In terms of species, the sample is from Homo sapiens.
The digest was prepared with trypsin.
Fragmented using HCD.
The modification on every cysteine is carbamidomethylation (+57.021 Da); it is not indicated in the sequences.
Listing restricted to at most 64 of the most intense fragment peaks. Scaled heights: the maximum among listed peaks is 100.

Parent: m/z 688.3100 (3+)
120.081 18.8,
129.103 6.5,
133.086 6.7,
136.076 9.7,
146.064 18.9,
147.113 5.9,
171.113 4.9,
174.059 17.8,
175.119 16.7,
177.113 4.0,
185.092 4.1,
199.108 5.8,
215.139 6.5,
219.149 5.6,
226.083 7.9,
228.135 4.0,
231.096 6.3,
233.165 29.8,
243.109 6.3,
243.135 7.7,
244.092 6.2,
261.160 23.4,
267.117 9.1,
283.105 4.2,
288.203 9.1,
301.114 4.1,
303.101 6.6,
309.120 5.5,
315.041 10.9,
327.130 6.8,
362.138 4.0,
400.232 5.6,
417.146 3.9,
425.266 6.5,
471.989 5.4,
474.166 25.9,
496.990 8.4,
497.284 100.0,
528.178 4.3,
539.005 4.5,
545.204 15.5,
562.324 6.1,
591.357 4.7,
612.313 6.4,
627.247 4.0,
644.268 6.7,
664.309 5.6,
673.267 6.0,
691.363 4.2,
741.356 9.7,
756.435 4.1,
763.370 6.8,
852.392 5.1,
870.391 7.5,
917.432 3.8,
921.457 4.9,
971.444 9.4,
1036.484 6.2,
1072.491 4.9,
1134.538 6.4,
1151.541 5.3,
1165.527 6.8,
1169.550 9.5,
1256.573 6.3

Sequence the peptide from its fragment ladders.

The 3+ precursor at m/z 688.3100 corresponds to a neutral mass of 2061.908 Da.

y ions read from the C-terminal end; the starting point is water plus a proton (19.018):
y1 175.119: +156.101 = R
y? 400.232: +225.113 = a gap consistent with P + Q
y? 497.284: +97.052 = P
y? 612.313: +115.029 = D
y? 741.356: +129.043 = E
y? 870.391: +129.035 = E
y? 971.444: +101.053 = T
y? 1072.491: +101.047 = T
y? 1169.550: +97.059 = P
y? 1256.573: +87.023 = S
From the final y ion to the whole peptide (MH+): 806.34 = residues not identified by this step

From the N-terminus, the b series, with one proton (1.007) as its origin:
b1 174.059: +173.052 = M with the terminal +42.01
b2 303.101: +129.042 = E
b3 417.146: +114.045 = N
b4 474.166: +57.020 = G
b5 545.204: +71.038 = A
b6 644.268: +99.064 = V

From b 644.268, y 1256.573 and the neutral mass: 163.08 = Y

Partial sequence: [Acetyl]-MENGAVYSPTTEEDP{225.113}R.

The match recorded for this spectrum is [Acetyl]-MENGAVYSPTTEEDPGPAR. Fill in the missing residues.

GPA accounts for the 225.113 gap (calc. 225.111).
Calculated mass 2061.895 Da; observed 2061.908 Da.

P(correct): 0.99
Ions assigned: 136.076 imm. Y; 146.064 a1+; 171.113 internal-AV; 174.059 b1+; 175.119 y1+; 185.092 internal-SP; 199.108 internal-PT; 226.083 internal-EN-H2O; 228.135 internal-GAV; 231.096 internal-TE; 243.109 internal-NGA; 244.092 internal-EN; 283.105 internal-ENG-H2O; 301.114 internal-ENG; 303.101 b2+; 400.232 y4+; 417.146 b3+; 474.166 b4+; 497.284 y5+; 528.178 b5-NH3+; 545.204 b5+; 612.313 y6+; 627.247 b6-NH3+; 644.268 b6+; 673.267 internal-PTTEED; 741.356 y7+; 852.392 y8-H2O+; 870.391 y8+; 971.444 y9+; 1072.491 y10+; 1151.541 y11-H2O+; 1169.550 y11+; 1256.573 y12+